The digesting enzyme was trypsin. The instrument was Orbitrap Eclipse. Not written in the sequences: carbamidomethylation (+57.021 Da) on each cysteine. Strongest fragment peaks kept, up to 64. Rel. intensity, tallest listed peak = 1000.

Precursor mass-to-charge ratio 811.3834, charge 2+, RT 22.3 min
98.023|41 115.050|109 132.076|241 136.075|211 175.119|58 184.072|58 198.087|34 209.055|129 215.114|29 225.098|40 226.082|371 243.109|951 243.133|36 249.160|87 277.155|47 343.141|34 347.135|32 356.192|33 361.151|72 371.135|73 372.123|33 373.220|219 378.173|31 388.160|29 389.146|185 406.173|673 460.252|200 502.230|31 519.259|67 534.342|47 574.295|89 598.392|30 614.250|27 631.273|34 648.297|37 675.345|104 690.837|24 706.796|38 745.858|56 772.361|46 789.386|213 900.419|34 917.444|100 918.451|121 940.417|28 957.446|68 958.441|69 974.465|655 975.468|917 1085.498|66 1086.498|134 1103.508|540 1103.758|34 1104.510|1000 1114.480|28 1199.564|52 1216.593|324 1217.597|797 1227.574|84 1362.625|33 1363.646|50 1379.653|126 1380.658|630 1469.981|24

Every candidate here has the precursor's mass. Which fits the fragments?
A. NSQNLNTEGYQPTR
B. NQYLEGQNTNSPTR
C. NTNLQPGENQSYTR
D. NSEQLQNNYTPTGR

Candidate B, NQYLEGQNTNSPTR.

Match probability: 99%
Fragment ions:
Imm-Y: 136.075
y1: 175.119
a2: 215.114
b2-18: 225.098
b2-17: 226.082
b2: 243.109
internal LE: 243.133
internal YL-28: 249.160
internal YL: 277.155
y3-17: 356.192
y3: 373.220
a3: 378.173
b3-18: 388.160
b3-17: 389.146
b3: 406.173
y4: 460.252
b4-17: 502.230
b4: 519.259
y5: 574.295
b5-17: 631.273
b5: 648.297
y6: 675.345
y7-17: 772.361
y7: 789.386
y8-17: 900.419
y8: 917.444
y9-17: 957.446
y9-17 M+1: 958.441
y9: 974.465
y10-18: 1085.498
y10: 1103.508
y11-17: 1199.564
y11: 1216.593
y12-17: 1362.625
y12: 1379.653